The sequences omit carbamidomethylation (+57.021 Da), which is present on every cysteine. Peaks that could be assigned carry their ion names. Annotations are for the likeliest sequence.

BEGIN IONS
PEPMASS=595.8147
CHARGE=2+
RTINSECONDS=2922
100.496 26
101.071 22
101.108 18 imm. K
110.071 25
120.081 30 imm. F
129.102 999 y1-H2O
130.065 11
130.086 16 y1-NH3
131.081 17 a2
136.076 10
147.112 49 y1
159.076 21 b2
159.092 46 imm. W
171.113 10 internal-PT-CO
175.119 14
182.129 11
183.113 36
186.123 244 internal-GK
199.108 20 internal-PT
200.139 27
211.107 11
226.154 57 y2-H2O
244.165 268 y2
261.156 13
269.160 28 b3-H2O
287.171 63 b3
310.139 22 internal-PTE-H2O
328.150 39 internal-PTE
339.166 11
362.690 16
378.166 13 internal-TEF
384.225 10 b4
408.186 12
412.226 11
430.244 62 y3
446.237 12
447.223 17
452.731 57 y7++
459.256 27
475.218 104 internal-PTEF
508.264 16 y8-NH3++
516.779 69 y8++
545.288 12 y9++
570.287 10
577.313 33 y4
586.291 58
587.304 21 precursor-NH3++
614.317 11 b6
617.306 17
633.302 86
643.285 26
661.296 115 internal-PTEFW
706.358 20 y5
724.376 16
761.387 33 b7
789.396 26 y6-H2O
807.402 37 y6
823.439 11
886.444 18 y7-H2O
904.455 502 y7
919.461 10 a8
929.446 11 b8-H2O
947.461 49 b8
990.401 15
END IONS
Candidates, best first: {"TGKPTEFWPK": "99%"}
Elemental formula: C57H83N13O15
Calculated mass: 1189.6132 Da
Cleavages seen: 9 of 9
Residues the ladder does not order: none

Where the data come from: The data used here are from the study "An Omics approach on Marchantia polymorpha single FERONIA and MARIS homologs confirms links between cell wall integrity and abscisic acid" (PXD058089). The sample was sourced from Marchantia polymorpha. Protease for the digest: trypsin. Instrument: Q Exactive Plus (fragmentation by HCD).